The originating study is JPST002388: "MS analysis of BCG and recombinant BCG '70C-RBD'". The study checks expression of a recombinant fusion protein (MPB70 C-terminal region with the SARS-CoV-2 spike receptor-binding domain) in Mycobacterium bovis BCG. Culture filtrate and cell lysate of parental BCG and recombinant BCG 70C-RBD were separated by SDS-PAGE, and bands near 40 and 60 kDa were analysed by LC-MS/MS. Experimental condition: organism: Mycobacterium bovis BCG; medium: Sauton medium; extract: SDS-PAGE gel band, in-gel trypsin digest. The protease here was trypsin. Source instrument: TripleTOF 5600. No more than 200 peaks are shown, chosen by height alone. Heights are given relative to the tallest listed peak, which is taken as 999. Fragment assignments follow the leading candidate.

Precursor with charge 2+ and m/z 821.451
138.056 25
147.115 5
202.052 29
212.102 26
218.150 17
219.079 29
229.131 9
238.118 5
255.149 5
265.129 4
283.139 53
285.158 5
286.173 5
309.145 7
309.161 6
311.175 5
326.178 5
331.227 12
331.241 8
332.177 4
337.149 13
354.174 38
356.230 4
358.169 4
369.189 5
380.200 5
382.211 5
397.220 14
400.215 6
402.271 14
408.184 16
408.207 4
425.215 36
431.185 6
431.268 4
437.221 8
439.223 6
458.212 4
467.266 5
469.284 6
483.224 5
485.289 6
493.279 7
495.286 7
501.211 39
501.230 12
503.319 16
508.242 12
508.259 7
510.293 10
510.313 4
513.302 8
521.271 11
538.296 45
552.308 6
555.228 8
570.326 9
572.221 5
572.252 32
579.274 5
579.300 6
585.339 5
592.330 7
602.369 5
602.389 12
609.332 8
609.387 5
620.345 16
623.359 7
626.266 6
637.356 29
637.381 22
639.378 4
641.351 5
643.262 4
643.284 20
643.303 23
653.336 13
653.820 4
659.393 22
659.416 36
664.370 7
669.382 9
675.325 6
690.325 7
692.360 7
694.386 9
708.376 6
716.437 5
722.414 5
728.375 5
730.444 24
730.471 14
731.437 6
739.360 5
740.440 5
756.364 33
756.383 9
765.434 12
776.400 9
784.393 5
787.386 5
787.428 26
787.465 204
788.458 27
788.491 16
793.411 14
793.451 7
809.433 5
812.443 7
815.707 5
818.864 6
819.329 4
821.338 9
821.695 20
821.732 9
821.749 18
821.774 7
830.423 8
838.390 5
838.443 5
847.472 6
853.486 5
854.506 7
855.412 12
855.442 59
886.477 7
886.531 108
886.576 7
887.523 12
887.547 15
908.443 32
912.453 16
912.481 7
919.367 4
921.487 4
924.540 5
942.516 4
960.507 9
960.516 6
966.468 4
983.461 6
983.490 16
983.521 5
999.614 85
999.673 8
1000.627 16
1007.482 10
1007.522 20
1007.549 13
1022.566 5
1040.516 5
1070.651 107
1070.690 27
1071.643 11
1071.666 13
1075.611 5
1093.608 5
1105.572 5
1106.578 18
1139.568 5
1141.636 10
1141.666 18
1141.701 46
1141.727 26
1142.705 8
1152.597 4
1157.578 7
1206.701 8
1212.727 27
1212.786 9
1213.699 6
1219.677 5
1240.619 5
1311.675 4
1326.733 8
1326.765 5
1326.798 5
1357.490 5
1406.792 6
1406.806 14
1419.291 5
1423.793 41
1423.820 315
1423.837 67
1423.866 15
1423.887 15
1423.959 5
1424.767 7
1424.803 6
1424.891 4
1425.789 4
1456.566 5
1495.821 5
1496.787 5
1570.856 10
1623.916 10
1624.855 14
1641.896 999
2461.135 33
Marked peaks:
y1 +K	147.115
y2 +A	218.150
y3 +L	331.227
y4 +A	402.271
y5 +T	503.319
y6 +V	602.389
y7 +G	659.416
y8 +A	730.444
y9 +G	787.465
y10 +V	886.531
y11 +L	999.614
y12 +A	1070.651
y13 +A	1141.701
y14 +A	1212.727
y15 +N	1326.765
y16 +P	1423.820
y17 +M[Oxidation]	1570.856
b2 +AM[Oxidation]	219.079
b5 +PNA	501.211
b6 +A	572.252
b7 +A	643.284
b8 +L	756.364
b9 +V	855.442
b10 +G	912.453
b11 +A	983.490
b12 +G	1040.516
b13 +V	1139.568
b14 +T	1240.619
b15 +A	1311.675
b16 +L	1424.767
b17 +A	1495.821
y16-NH3	1406.806
b6-CH4SO	508.242
b6-NH3	555.228
b7-NH3	626.266
b11-NH3	966.468
a8	728.375
parent-H2O^2	812.443
parent	1641.896
int. PNA	283.139
int. VGAG	285.158
int. TAL	286.173
int. PNAA	354.174
int. PNAAA	425.215
int. PNAAAL	538.296
y8+i	731.437
y9+i	788.458
y10+i	887.523
y10+i	887.547
y11+i	1000.627
y12+i	1071.643
y12+i	1071.666
y13+i	1142.705
b16+i	1425.789
Best candidate: AM[Oxidation]PNAAALVGAGVTALAK
Estimated confidence: 99%
Modifications: oxidation on M2; Chemical formula: C71H124N20O22S; Intensity explained: 65%; Bonds covered: 17 of 17; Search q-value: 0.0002; Observed mass: 1640.887 Da